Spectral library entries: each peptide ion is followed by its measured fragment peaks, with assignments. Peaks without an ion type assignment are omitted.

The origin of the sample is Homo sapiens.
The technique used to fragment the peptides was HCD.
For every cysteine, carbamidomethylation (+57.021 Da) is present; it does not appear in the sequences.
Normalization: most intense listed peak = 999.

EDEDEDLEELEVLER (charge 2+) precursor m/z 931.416
175.120 493 y1
217.082 77 a2
227.067 617 b2-H2O
243.135 72 int LE
245.078 686 b2
304.162 236 y2
342.094 183 int DED-H2O
356.108 261 b3-H2O
360.106 323 int DED
374.121 64 b3
417.247 629 y3
471.142 360 b4-H2O
489.145 116 b4
516.315 608 y4
600.179 74 b5-H2O
645.359 524 y5
715.208 175 b6-H2O
758.441 829 y6
869.481 200 y7-H2O
887.486 854 y7
998.516 183 y8-H2O
1016.530 999 y8
1129.615 514 y9
1244.631 312 y10
1488.718 53 y12
Confidence in the match: 99%

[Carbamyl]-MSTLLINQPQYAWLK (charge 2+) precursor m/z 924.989
104.053 76 imm. M
129.102 65 y1-H2O
130.086 57 y1-NH3
147.113 210 y1
175.053 229 b1
260.196 253 y2
284.160 66 int STL-H2O
302.171 61 int STL
345.123 869 b3-H2O
363.133 392 b3
389.182 72 int PQY
415.255 97 int STLL
446.275 218 y3
458.207 979 b4-H2O
469.277 54 int LINQ
476.218 999 b4
517.314 167 y4
589.301 598 b5
680.377 128 y5
702.384 126 b6
905.488 839 y7
944.484 71 b8
1016.518 92 y8-NH3
1033.547 133 y8
1147.590 669 y9
1260.675 444 y10
1373.760 286 y11
Confidence in the match: 99%

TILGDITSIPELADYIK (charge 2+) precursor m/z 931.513
129.102 158 y1-H2O
136.075 85 imm. Y
147.112 88 y1
187.143 645 a2
201.123 95 int SI
215.138 429 b2
227.101 66 int PE
286.138 286 int LGD
328.221 68 b3
340.185 134 int IPE
387.185 60 int GDIT
399.222 82 int ILGD
411.221 72 int PELA
423.258 103 y3
482.257 132 b5-H2O
500.268 143 b5
526.248 275 int PELAD
538.284 187 y4
609.320 86 y5
689.312 154 int PELADY
722.405 143 y6
948.499 999 y8
1061.582 100 y9
1148.612 151 y10
1249.661 340 y11
1362.748 74 y12
1534.801 105 y14
Confidence in the match: 99%